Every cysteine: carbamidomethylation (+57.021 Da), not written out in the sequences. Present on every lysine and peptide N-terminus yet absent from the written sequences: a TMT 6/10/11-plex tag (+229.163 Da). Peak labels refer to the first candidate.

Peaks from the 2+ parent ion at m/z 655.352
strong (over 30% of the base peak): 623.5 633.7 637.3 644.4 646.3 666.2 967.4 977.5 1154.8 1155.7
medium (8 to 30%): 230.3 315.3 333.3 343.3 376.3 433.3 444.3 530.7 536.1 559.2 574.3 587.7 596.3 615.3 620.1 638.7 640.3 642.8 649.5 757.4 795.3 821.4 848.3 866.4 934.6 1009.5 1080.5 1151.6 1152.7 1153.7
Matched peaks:
333.3 → y3+ +GTR
666.2 → y6+ +GFE
795.3 → y7+ +E
866.4 → y8+ +A
967.4 → y9+ +T
343.3 → b1+ +L
444.3 → b2+ +T
644.4 → b4+ +AE
977.5 → b7+ +GFE
315.3 → a1+
848.3 → b6+ or y8-H2O+
646.3 → precursor-H2O++
Peptide call: LTAEGFEGTR 99%
PTMs: only the fixed ones | Molecular formula: C54[13C]4H93N14[15N]O19 | Calculated monoisotopic mass: 1308.6877 Da | Protein match: Uncharacterized protein (PAPYR_6410, A0ABQ8UFI7) | Residues: 525-534 | Taxon: Paratrimastix pyriformis | Precursor neutral mass: 1308.689 Da | Residues whose order the peaks leave open: G5-E7, G8-R10

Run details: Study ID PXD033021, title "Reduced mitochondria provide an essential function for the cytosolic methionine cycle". The specimen is from Paratrimastix pyriformis. Recorded for this sample: material: cells; tmt channels: differential centrifugation subcellular fractions (LOPIT). The digest was prepared with trypsin. Fragmentation was carried out by CID, with Orbitrap Fusion as the instrument. Expect fragment mass errors of up to 0.5 m/z.